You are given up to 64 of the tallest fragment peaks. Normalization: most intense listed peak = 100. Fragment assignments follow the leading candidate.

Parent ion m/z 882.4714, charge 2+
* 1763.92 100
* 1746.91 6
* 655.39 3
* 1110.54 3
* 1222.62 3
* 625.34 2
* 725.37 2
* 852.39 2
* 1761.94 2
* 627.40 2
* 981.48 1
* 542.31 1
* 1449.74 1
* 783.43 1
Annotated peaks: {"725.37": "y7", "981.48": "y9 +QQ", "1222.62": "y11 +LQ", "1449.74": "y13 +NL", "542.31": "b4", "655.39": "b5 +L", "627.40": "a5", "1763.92": "parent"}
Peptide: KWNLLQQQTTTTSSK [0.90]
Modified residues: none
Formula: C76H126N22O26
Share of listed intensity explained: 88%
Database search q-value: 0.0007
Organism: Homo sapiens
Termini: one end was not made by the enzyme

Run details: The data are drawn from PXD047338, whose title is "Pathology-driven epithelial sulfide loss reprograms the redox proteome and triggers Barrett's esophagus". The sample analysed here came from Homo sapiens. The sample: material: esophageal biopsy. Peptides were produced with trypsin as the protease. Note that the instrument was timsTOF Pro 2.